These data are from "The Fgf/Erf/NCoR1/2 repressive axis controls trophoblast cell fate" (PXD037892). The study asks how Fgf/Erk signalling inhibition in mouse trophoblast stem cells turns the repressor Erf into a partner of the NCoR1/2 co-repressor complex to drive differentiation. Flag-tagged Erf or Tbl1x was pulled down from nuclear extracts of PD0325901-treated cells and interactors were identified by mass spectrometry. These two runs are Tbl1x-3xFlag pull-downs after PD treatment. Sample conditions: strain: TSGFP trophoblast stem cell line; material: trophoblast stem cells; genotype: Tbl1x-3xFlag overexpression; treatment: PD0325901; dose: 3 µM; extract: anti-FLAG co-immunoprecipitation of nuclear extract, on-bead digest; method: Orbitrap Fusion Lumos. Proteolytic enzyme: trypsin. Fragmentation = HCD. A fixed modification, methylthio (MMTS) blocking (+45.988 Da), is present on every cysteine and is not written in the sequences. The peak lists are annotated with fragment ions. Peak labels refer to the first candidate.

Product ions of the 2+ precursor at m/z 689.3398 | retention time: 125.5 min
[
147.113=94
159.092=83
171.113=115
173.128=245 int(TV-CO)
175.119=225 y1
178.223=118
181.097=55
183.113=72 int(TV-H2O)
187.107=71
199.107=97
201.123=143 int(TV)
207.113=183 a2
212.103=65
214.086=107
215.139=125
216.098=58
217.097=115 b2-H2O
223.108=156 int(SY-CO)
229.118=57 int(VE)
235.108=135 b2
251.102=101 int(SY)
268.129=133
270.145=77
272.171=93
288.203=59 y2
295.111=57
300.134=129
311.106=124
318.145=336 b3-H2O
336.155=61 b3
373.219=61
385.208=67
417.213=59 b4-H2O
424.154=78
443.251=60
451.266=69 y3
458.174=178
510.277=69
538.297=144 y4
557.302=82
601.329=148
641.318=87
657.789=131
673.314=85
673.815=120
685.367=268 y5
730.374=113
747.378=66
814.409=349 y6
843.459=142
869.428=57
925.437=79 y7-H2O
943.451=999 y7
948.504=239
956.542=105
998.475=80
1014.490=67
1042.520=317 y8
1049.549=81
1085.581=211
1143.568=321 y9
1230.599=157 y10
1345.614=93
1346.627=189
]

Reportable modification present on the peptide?
None.

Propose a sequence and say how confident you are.
FSTVEEFSYIR (confidence 0.99)

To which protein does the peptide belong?
INO80 complex subunit C (Ino80c, Q8BHA0), residues 160 to 170.

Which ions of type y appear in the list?
y1, y2, y3, y4, y5, y6, y7, y8, y9 and y10.